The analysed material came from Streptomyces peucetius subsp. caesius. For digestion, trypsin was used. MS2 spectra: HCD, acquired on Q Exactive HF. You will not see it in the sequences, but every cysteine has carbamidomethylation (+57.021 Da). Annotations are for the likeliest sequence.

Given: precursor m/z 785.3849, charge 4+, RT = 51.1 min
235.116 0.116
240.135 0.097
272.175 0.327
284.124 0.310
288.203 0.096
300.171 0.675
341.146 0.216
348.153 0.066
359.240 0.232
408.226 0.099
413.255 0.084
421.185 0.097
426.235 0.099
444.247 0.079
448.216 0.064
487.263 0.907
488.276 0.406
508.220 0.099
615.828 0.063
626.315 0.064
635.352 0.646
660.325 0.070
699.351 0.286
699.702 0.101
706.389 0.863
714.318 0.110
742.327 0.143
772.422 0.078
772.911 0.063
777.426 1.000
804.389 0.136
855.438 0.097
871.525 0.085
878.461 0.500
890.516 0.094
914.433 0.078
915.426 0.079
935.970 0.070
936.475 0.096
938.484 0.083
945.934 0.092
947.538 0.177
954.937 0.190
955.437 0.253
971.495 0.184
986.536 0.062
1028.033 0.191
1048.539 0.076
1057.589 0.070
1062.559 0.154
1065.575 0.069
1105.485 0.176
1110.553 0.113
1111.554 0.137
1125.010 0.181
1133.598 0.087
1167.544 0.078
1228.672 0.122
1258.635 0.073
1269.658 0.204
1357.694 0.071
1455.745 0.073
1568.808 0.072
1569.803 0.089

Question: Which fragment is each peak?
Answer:
288.203: y2
359.240: y3
635.352: y5
706.389: y6
777.426: y7
890.516: y8
947.538: y9
1062.559: y10
1133.598: y11
615.828: y12^2
421.185: b3
508.220: b4
742.327: b6
1105.485: b9
954.937: b17^2
1125.010: b21^2
945.934: b17-H2O^2
240.135: internal APA
284.124: internal PAD
341.146: internal PADG
348.153: internal AFE
955.437: b17^2 isotope

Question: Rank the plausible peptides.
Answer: {"AYWSPHPEHPKAYGESAPADGLAAFEALR": 0.99}

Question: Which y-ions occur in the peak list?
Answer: y2, y3, y5, y6, y7, y8, y9, y10, y11 and y12.

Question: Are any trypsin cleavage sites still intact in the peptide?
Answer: Missed sites: 1, after K11.

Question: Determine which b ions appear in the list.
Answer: b3, b4, b6, b9, b17 and b21.